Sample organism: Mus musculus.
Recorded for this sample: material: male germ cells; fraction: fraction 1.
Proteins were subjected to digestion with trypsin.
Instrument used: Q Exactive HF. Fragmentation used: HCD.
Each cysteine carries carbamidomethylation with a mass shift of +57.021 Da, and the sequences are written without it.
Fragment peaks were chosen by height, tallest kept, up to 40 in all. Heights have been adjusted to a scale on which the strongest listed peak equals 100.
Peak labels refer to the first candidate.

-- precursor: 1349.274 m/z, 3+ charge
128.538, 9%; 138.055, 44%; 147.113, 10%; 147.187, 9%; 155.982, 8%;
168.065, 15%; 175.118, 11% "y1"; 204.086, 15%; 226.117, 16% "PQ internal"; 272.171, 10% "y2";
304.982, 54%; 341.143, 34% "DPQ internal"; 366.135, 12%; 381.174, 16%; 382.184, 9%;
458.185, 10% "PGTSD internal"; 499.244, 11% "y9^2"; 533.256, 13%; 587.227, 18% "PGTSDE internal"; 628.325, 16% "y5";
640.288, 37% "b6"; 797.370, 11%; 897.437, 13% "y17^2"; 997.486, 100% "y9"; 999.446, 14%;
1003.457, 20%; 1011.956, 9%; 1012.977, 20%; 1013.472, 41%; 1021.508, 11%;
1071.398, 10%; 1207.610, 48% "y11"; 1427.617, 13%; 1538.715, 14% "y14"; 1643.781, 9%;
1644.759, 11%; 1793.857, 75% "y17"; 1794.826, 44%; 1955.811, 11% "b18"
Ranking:
- ADPQDLADPQDRGDSQDMPSLPGTSDEPIPSGQPVCPR (low, 60%)
Precursor neutral mass: 4044.800 Da